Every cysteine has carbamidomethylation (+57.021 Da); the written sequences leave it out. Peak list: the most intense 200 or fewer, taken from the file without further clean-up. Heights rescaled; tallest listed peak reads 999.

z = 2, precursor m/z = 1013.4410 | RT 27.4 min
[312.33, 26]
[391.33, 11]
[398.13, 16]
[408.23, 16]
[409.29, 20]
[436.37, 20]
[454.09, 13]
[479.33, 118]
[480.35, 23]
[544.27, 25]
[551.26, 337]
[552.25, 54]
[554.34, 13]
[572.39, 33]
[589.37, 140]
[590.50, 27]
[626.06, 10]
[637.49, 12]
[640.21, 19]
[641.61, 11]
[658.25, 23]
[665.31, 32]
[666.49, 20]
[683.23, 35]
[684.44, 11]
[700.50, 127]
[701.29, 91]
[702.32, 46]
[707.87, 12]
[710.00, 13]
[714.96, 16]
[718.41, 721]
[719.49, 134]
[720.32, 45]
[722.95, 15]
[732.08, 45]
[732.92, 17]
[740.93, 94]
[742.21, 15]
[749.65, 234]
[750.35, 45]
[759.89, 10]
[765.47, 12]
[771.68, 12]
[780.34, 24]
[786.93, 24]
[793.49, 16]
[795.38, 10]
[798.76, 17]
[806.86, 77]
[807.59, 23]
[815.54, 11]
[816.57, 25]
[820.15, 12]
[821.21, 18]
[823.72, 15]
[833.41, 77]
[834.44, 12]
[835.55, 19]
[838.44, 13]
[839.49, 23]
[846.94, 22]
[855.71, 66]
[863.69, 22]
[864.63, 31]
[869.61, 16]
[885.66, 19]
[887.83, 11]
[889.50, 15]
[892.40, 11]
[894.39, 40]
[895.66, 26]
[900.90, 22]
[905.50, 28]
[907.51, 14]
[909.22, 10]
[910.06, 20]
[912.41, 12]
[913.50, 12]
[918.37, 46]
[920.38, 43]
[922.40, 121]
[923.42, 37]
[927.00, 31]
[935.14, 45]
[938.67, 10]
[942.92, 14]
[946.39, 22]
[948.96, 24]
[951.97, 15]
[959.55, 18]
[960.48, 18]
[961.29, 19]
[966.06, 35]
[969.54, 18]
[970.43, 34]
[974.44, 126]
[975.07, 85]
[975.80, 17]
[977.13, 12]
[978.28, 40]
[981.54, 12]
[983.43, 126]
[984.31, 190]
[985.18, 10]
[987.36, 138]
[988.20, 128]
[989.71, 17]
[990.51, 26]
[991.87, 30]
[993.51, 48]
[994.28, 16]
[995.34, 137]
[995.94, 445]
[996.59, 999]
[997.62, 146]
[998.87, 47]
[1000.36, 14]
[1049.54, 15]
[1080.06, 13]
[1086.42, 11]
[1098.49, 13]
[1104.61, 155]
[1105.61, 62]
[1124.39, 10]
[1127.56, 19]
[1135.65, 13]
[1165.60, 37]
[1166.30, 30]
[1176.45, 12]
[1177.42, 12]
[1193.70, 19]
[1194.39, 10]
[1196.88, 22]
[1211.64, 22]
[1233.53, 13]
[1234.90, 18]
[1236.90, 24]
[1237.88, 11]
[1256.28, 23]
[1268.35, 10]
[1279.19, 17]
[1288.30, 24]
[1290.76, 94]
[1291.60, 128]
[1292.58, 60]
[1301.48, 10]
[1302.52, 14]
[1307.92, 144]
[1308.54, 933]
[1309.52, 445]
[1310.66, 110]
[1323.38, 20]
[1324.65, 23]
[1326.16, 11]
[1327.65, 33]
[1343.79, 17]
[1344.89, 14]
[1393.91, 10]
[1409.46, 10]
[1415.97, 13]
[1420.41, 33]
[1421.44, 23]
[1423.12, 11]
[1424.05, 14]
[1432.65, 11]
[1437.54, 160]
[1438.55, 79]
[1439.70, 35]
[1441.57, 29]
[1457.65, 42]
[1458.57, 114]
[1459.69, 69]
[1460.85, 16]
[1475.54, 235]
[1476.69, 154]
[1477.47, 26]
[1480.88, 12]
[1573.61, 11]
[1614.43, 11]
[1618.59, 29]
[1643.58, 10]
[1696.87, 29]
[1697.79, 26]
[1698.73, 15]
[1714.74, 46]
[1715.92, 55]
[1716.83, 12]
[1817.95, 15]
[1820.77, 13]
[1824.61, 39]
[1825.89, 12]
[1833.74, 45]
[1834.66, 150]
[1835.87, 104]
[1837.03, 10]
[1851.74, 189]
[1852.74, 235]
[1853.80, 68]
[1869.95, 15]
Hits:
1. WLNDNQEASLDEYNHR with a sodium ion in place of a proton (+21.982 Da) (unlocalised) (prob. 0.90)
Protein: Heat shock protein 70 (Tb11.01.3110, Q383E5); Residues: 583-598; Organism: Trypanosoma brucei; Observed mass: 2024.867 Da
Fragment annotation: 312.33 y2; 589.37 y4; 718.41 y5; 833.41 y6; 946.39 y7; 1104.61 y9; 1475.54 y12; 806.86 y13(2+); 920.38 y15(2+); 551.26 b4; 665.31 b5; 922.40 b7; 993.51 b8; 1308.54 b11; 1437.54 b12; 1714.74 b14; 1851.74 b15; 409.29 y3-NH3; 1457.65 y12-H2O; 1458.57 y12-NH3; 905.50 b7-NH3; 1291.60 b11-NH3; 1833.74 b15-H2O; 1834.66 b15-NH3; 894.39 a7; 552.25 b4 M+1; 590.50 y4 M+1; 719.49 y5 M+1; 834.44 y6 M+1; 923.42 b7 M+1; 1105.61 y9 M+1; 1292.58 b11-NH3 M+1; 1309.52 b11 M+1; 1438.55 b12 M+1; 1459.69 y12-NH3 M+1; 1476.69 y12 M+1; 1715.92 b14 M+1; 1852.74 b15 M+1

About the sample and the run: Sample: Trypanosoma brucei. Sample conditions: material: cell lysate; treatment: affinity pull-down with TbUMSBP2 bait; extract: high-salt eluate, SDS-PAGE gel band, tryptic digest. The digest was prepared with trypsin. How were the spectra acquired? On LTQ Orbitrap, using CID. MS2 resolution: low (0.5 m/z tolerance).